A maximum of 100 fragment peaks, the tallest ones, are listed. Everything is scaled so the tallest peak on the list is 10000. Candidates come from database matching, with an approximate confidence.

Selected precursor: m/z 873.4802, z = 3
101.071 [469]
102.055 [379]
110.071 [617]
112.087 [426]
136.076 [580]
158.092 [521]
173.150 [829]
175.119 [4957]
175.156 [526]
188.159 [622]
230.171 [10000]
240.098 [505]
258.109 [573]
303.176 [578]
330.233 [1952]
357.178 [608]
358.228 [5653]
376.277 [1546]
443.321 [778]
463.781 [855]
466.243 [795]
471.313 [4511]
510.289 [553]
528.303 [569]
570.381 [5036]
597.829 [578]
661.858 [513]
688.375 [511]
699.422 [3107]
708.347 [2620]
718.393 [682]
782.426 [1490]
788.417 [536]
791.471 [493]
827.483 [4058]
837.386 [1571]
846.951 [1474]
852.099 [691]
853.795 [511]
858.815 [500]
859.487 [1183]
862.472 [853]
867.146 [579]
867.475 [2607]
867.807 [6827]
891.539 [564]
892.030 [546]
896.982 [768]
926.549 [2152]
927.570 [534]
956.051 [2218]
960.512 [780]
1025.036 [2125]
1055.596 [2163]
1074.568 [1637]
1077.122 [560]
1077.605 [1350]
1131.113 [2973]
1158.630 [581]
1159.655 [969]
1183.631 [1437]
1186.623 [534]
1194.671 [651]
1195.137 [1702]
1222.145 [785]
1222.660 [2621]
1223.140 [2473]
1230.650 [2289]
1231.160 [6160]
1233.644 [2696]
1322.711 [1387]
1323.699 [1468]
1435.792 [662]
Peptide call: [TMT6plex]-QLVEQVEQIQK[TMT6plex]EQNYQR (very high)
PTMs: a TMT 6/10/11-plex tag on the N-terminus and a TMT 6/10/11-plex tag on K11 | Precursor mass error: -1.6 ppm | Cleavages seen: 15 of 16 | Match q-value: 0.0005 | Protein match: Transmembrane emp24 domain-containing protein 9 (Tmed9, Q99KF1) | Neutral mass: 2617.419 Da | Stretches of unproven order: Q13-N14
Assignments:
ion	m/z
imm Q	101.071
imm E	102.055
imm R-NH3	112.087
imm Y	136.076
y1-NH3+	158.092
y1+	175.119
whole tag	230.171
internal EQ-H2O	240.098
internal EQ	258.109
y2+	303.176
a1+	330.233
internal VEQ	357.178
b1+	358.228
a2+	443.321
y3+	466.243
b2+	471.313
b3+	570.381
y7++	597.829
y8++	661.858
b4+	699.422
y5+	708.347
y9++	718.393
y10++	782.426
b5+	827.483
y6+	837.386
y11++	846.951
precursor-H2O+++	867.475
precursor-NH3+++	867.807
b11++	891.539
b6+	926.549
b12++	956.051
y13++	960.512
y14++	1025.036
b7+	1055.596
y15++	1074.568
b14++	1077.122
y16++	1131.113
b15++	1158.630
b8+	1183.631
b16++	1222.660
y8+	1322.711
y9+	1435.792

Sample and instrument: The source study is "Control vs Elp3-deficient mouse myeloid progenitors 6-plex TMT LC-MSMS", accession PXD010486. Organism: Mus musculus. Sample conditions: material: bone marrow myeloid progenitor cells (Lineage- Sca1- Kit+); genotypes mixed: control (Elp3 floxed) and Elp3-deficient (Elp3 floxed vav-iCre), 3 each. Digestion enzyme: trypsin. Spectra from Q Exactive.